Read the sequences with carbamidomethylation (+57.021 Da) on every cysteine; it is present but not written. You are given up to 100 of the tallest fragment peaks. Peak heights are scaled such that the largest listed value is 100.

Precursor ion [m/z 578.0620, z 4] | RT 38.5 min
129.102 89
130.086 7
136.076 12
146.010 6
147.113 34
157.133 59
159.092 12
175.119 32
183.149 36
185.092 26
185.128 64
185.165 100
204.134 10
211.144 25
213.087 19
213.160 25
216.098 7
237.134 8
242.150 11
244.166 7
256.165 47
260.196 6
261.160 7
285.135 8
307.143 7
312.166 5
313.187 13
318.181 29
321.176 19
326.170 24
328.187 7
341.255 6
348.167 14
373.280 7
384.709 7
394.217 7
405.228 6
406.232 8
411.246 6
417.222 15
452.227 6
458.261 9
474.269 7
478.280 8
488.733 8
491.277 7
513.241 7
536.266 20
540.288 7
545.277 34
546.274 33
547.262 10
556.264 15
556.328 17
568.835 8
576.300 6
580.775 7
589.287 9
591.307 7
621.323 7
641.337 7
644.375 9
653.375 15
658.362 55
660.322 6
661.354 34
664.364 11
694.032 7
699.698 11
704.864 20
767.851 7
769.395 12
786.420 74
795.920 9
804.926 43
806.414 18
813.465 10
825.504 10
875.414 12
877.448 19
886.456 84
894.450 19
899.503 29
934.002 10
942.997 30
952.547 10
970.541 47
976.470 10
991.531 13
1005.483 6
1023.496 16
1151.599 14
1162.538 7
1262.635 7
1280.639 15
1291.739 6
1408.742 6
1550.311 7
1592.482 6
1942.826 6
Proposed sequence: LVDPLYSIKEKETEKSQSSK
Confidence: high, 99%
Mods: none
Elemental formula: C101H169N25O36
Share of listed intensity explained: 40%
Backbone bonds with an ion: 14 of 19
From protein: Glucosamine-6-phosphate deaminase 1 (GNPDA1, P46926)
Residues: 265-284
Observed mass: 2308.219 Da
Marked peaks:
147.113,y1
321.176,y3
536.266,y5
664.364,y6
894.450,y8
1023.496,y9
1151.599,y10
576.300,y10^2+
1280.639,y11
1408.742,y12
704.864,y12^2+
804.926,y14^2+
886.456,y15^2+
591.307,y15^3+
942.997,y16^2+
991.531,y17^2+
661.354,y17^3+
699.698,y18^3+
213.160,b2
328.187,b3
129.102,y1-H2O
130.086,y1-NH3
1005.483,y9-H2O
1262.635,y11-H2O
795.920,y14-H2O^2+
877.448,y15-H2O^2+
934.002,y16-H2O^2+
185.165,a2
326.170,internal DPL
458.261,internal SIKE
136.076,immonium Y

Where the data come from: Species sampled: Homo sapiens. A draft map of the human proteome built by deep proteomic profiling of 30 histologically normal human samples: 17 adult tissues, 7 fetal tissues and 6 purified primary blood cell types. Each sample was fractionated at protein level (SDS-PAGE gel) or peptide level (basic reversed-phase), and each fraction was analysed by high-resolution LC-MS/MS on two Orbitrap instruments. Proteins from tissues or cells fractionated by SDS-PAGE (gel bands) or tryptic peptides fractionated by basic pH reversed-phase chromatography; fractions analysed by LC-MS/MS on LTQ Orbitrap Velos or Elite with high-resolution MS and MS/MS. Sample conditions: clinical group: histologically normal; time: fetal; material: ovary; extract: basic reversed-phase peptide fractionation; method: basic reversed-phase fractionation, LTQ Orbitrap Elite; fraction: 22. Digestion protease: trypsin. Fragmentation used: HCD.